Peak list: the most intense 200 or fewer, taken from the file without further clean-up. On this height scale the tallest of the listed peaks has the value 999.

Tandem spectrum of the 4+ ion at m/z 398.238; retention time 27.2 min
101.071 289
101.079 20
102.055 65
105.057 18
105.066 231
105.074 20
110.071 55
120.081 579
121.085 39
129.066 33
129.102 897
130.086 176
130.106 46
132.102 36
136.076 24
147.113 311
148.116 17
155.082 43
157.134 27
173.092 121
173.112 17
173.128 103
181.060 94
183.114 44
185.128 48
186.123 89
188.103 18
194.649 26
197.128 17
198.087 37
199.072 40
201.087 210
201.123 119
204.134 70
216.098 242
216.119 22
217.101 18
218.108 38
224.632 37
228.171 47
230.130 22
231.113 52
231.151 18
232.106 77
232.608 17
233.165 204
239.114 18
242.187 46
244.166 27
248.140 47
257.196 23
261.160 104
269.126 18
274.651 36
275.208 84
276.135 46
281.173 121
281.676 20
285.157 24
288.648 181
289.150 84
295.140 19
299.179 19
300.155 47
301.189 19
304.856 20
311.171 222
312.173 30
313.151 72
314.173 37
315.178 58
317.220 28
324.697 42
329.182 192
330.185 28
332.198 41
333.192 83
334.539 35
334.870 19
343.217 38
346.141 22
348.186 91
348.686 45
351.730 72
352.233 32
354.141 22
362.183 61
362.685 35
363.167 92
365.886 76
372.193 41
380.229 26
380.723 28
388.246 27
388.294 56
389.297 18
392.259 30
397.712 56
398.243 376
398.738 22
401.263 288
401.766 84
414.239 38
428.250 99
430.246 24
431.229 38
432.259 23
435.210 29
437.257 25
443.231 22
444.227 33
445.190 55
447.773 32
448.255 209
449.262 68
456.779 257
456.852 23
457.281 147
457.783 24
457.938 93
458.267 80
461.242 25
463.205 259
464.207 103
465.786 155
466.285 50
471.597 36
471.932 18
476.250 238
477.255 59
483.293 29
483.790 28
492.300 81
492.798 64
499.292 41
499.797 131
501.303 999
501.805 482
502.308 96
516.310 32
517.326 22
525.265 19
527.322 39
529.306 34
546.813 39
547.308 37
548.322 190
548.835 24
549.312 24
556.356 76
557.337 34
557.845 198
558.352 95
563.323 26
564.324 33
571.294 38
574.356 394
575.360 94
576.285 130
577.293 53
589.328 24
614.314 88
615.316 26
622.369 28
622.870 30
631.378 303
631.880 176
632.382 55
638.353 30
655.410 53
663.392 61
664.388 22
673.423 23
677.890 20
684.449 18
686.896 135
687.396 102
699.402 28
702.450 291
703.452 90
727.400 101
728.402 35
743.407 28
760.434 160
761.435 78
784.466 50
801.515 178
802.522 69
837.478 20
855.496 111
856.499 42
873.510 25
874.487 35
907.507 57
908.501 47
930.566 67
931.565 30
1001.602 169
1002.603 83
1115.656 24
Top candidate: ISQFIAEVKGELKK 99%
Modified residues: none; Formula: C73H124N18O21; Calculated mass: 1588.9188 Da; Intensity explained: 65%; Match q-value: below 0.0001; Protein: Preprotein translocase, SecE subunit (Amuc_1047, B2UQY8); Protein positions: 5-18; Taxon: Akkermansia muciniphila; Measured neutral mass: 1588.923 Da; Stretches of unproven order: I1-S2, G10-E11
Peak assignments: 101.07 -> immonium Q, 102.06 -> immonium E, 120.08 -> immonium F, 121.09 -> immonium F isotope, 129.10 -> y1-H2O, 130.09 -> y1-NH3, 130.11 -> y1-H2O isotope, 147.11 -> y1, 148.12 -> y1 isotope, 157.13 -> int(IA-CO), 173.09 -> int(AE-CO), 173.13 -> a2, 183.11 -> b2-H2O, 185.13 -> int(IA), 186.12 -> int(KG), 188.10 -> int(SQ-CO), 194.65 -> y3(2+), 198.09 -> int(SQ-H2O), 201.09 -> int(AE), 201.12 -> b2, 216.10 -> int(SQ), 217.10 -> int(SQ) isotope, 228.17 -> int(VK), 233.17 -> int(FI-CO), 242.19 -> int(LK), 248.14 -> int(QF-CO), 257.20 -> y2-H2O, 261.16 -> int(FI), 275.21 -> y2, 276.14 -> int(QF), 300.16 -> int(AEV), 301.19 -> a3, 311.17 -> b3-H2O, 312.17 -> b3-H2O isotope, 314.17 -> int(IAE), 329.18 -> b3, 330.19 -> b3 isotope, 332.20 -> int(FIA), 334.54 -> y9(3+), 334.87 -> y9(3+) isotope, 343.22 -> y6-NH3(2+), 351.73 -> y6(2+), 352.23 -> y6(2+) isotope, 363.17 -> int(SQF), 388.29 -> y3, 389.30 -> y3 isotope, 392.26 -> y7-H2O(2+), 401.26 -> y7(2+), 401.77 -> y7(2+) isotope, 428.25 -> int(AEVK), 448.26 -> a4, 449.26 -> a4 isotope, 456.78 -> y8-H2O(2+), 457.28 -> y8-H2O(2+) isotope, 457.78 -> y8-H2O(2+) 2nd isotope, 461.24 -> int(FIAE), 465.79 -> y8(2+), 466.29 -> y8(2+) isotope, 476.25 -> b4, 477.26 -> b4 isotope, 492.30 -> y9-H2O(2+), 492.80 -> y9-H2O(2+) isotope, 501.30 -> y9(2+), 501.81 -> y9(2+) isotope, 502.31 -> y9(2+) 2nd isotope, 548.84 -> y10-H2O(2+), 557.85 -> y10(2+), 574.36 -> y5, 575.36 -> y5 isotope, 589.33 -> b5, 622.37 -> y11-H2O(2+), 622.87 -> y11-NH3(2+), 631.38 -> y11(2+), 631.88 -> y11(2+) isotope, 632.38 -> y11(2+) 2nd isotope, 684.45 -> y6-H2O, 686.90 -> y12-NH3(2+), 687.40 -> y12-NH3(2+) isotope, 702.45 -> y6, 703.45 -> y6 isotope, 801.52 -> y7, 802.52 -> y7 isotope, 930.57 -> y8, 931.57 -> y8 isotope, 1001.60 -> y9, 1002.60 -> y9 isotope
Further peaks fit a co-eluting peptide: VGKFPFQAIGK/3 at m/z 397.90, with 204.13 -> y2, 317.22 -> y3, 432.26 -> b4, 760.43 -> y7, 907.51 -> y8

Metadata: Sample source (organism): Akkermansia muciniphila ATCC BAA-835. Sample details: strain: MucT (ATCC BAA-835); material: cells; medium: basal medium; treatment: vehicle control; time: 12 h. Enzyme: trypsin. The mass spectrometer used was Orbitrap Exploris 480, with HCD as the fragmentation method.